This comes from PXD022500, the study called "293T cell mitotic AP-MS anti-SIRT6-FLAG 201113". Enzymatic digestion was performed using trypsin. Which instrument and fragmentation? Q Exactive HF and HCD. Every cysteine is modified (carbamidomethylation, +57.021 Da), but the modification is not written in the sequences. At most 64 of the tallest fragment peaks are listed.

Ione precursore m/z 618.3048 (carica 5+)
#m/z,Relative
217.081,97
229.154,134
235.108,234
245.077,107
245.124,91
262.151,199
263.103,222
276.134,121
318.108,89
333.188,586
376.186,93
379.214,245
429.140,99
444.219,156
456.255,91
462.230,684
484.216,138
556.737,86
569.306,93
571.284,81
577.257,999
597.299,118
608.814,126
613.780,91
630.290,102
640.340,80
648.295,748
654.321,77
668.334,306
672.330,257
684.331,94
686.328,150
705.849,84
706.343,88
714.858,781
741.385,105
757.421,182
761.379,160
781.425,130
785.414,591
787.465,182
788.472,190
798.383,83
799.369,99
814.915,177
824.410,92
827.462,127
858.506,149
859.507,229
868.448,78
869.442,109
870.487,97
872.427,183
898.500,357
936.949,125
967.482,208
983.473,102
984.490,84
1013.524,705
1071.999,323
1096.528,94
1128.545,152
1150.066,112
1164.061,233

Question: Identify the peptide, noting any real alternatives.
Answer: GELRDTILDW[Oxidation]EDSLPDRDLALADEASR 90%

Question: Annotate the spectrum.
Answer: 217.081: int DT, 245.077: int ED, 245.124: y2-NH3+, 262.151: y2+, 318.108: int DW[Oxidation], 333.188: y3+, 444.219: y4-H2O+, 456.255: b4+, 462.230: y4+, 484.216: int PDRD, 571.284: b5+, 577.257: y5+, 597.299: int PDRDL, 608.814: y11++, 630.290: y6-H2O+, 648.295: y6+, 654.321: b6-H2O+, 668.334: int PDRDLA, 672.330: b6+, 705.849: y13-H2O++, 706.343: y13-NH3++, 714.858: y13++, 757.421: a7+, 761.379: y7+, 785.414: b7+, 814.915: y15++, 872.427: y16++, 898.500: b8+, 936.949: y17++, 1013.524: b9+, 1071.999: b18++, 1128.545: b19++, 1164.061: b20++

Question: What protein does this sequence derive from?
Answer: NAD-dependent protein deacylase sirtuin-6 (SIRT6, Q8N6T7), residues 179 to 205.

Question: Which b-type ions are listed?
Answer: b4, b5, b6, b7, b8, b9, b18, b19 and b20.

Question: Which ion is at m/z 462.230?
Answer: Identity of m/z 462.230: y4+ - the last 4 residues (EASR), charge 1+.